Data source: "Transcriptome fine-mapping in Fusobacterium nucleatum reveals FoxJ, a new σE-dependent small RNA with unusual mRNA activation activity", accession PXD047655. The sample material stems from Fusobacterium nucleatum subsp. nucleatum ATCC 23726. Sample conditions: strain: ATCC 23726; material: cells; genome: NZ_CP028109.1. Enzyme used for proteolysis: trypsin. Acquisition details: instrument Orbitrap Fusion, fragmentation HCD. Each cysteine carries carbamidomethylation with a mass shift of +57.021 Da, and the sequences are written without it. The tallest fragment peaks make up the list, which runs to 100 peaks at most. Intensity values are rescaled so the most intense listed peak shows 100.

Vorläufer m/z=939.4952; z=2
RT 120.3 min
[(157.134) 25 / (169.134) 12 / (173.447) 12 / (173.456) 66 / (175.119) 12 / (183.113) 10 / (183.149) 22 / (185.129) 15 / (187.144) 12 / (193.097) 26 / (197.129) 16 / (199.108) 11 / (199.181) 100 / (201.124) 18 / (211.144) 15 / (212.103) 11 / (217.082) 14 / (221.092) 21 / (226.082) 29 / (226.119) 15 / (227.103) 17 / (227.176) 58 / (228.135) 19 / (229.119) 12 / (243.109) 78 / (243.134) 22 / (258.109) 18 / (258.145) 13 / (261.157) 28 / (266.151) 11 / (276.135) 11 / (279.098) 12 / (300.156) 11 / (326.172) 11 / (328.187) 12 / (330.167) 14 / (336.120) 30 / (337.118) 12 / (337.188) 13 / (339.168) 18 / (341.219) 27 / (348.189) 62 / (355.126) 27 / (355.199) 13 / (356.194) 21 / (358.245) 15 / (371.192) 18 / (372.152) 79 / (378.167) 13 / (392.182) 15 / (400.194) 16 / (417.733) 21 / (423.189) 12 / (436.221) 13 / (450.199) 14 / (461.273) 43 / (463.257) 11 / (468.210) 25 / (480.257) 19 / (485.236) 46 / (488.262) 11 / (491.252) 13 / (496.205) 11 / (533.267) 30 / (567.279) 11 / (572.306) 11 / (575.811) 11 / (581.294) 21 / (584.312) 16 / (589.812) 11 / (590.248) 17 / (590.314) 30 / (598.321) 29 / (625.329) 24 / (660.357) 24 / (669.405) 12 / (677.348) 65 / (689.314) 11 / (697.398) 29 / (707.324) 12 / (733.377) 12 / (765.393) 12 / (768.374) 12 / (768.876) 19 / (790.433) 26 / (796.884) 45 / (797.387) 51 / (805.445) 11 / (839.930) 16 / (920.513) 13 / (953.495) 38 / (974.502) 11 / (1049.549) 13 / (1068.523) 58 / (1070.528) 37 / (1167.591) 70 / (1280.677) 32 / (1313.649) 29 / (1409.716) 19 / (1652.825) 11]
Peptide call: IINQEIVDYISEISNK - high
PTMs: none | Share of listed intensity explained: 40% | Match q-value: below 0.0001 | From protein: GTPase HflX (hflX, D5RDR1) | Species: Fusobacterium nucleatum | Measured neutral mass: 1876.976 Da | Order not shown by the fragments: N15-K16
Ion assignments: a2 199.181; b2 227.176; y2 261.157; int(IVD) 328.187; int(ISE) 330.167; b3 341.219; y3 348.189; int(QEI) 371.192; int(NQE) 372.152; int(VDY) 378.167; int(DYI) 392.182; y4 461.273; int(INQE) 485.236; int(IVDY) 491.252; y5-H2O 572.306; b5-NH3 581.294; y5 590.314; b5 598.321; y6 677.348; y7 790.433; y8 953.495; y9 1068.523; y10 1167.591; y11 1280.677; y12 1409.716
Probably co-isolated: QNLPLGSVGTFGIDGTFR [z=2] - y1 175.119; b2 243.109; b3 356.194; y4 480.257; y7 765.393; y10 1070.528; y13 1313.649